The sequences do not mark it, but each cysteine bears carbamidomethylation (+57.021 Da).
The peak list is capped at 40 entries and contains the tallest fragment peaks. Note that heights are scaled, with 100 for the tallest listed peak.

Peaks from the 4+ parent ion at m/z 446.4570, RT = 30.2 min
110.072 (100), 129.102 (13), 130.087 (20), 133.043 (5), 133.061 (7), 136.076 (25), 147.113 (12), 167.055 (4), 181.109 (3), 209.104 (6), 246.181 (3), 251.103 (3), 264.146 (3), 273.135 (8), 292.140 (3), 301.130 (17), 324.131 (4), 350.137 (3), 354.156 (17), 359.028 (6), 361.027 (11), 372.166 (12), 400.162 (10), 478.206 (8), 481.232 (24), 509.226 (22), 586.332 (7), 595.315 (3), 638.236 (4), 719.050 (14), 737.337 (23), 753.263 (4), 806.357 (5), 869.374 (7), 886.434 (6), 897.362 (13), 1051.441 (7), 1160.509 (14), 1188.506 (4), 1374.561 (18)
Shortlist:
* HYAHIDCPGHADYVK (secure, 99%)
Formula: C79H111N23O23S | Monoisotopic mass: 1781.7944 Da | Share of listed intensity explained: 83% | Bond coverage: 10 of 14 | Neutral mass: 1781.799 Da
Peak assignments:
110.072 → immonium H
129.102 → y1-H2O
130.087 → y1-NH3
133.043 → immonium C(cam)
136.076 → immonium Y
147.113 → y1
181.109 → internal AH-CO
209.104 → internal AH
246.181 → y2
273.135 → a2
292.140 → internal PGH
301.130 → b2
324.131 → internal HAD
350.137 → internal ADY
354.156 → b3-H2O
372.166 → b3
478.206 → internal PGHAD
481.232 → a4
509.226 → b4
737.337 → b6
869.374 → a7
886.434 → y8
897.362 → b7
1051.441 → b9
1160.509 → a10
1188.506 → b10
1374.561 → b12

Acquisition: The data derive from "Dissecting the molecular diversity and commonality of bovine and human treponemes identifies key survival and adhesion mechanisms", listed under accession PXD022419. Sample conditions: material: cell pellet. Proteins were proteolysed with trypsin. The measurements were made on Q Exactive.